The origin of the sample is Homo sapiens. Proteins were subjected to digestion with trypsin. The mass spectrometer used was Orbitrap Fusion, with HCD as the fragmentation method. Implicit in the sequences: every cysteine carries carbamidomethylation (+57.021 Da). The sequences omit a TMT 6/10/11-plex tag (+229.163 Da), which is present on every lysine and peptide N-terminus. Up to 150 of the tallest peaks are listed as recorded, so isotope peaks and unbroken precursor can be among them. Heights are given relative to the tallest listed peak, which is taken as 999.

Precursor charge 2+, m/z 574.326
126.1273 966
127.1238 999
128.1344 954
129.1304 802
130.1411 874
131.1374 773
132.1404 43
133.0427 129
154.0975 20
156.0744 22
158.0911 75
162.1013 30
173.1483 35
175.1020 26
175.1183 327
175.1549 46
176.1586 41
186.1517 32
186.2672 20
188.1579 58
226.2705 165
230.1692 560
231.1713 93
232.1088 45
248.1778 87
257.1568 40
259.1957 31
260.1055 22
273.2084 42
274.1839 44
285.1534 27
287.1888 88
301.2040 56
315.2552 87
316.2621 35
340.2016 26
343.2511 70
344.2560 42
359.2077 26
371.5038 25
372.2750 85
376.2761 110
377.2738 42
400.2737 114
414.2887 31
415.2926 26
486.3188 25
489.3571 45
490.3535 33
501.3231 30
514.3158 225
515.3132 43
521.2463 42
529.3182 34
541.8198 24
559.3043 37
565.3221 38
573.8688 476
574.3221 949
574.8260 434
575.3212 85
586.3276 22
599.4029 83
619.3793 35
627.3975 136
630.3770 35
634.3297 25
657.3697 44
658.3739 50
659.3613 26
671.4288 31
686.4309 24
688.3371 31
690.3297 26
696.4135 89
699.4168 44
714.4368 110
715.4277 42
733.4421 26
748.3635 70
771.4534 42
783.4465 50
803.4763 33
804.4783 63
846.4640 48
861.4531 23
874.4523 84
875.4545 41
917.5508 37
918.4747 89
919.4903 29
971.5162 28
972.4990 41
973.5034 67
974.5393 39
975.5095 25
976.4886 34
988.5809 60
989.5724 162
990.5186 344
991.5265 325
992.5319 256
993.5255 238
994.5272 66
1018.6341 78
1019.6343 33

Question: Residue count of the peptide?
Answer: 8 residues long.

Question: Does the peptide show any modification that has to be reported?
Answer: No modification to report.

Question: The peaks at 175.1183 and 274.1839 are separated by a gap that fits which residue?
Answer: Gap: 99.0656 | Match: valine (V) | Residue mass: 99.0684

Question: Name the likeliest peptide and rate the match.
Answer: GINLSCVR - secure, 99%

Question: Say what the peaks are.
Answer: 126.1273 [tag reporter], 127.1238 [tag reporter], 128.1344 [tag reporter], 129.1304 [tag reporter], 130.1411 [tag reporter], 131.1374 [tag reporter], 132.1404 [tag reporter M+1], 133.0427 [imm C(cam)], 158.0911 [y1-NH3], 175.1183 [y1], 230.1692 [intact tag], 231.1713 [intact tag M+1], 257.1568 [y2-NH3], 259.1957 [a1], 274.1839 [y2], 287.1888 [b1], 372.2750 [a2], 400.2737 [b2], 486.3188 [a3], 514.3158 [b3], 521.2463 [y4], 565.3221 [p-H2O++], 574.3221 [p++], 574.8260 [p++ M+1], 599.4029 [a4], 627.3975 [b4], 634.3297 [y5], 686.4309 [a5], 696.4135 [b5-H2O], 714.4368 [b5], 748.3635 [y6], 846.4640 [a6], 861.4531 [y7], 874.4523 [b6], 875.4545 [b6 M+1]

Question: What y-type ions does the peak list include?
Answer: y1, y2, y4, y5, y6 and y7.

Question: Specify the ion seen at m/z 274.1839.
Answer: It is y2 at m/z 274.1839: the last 2 residues (VR), charge 1+.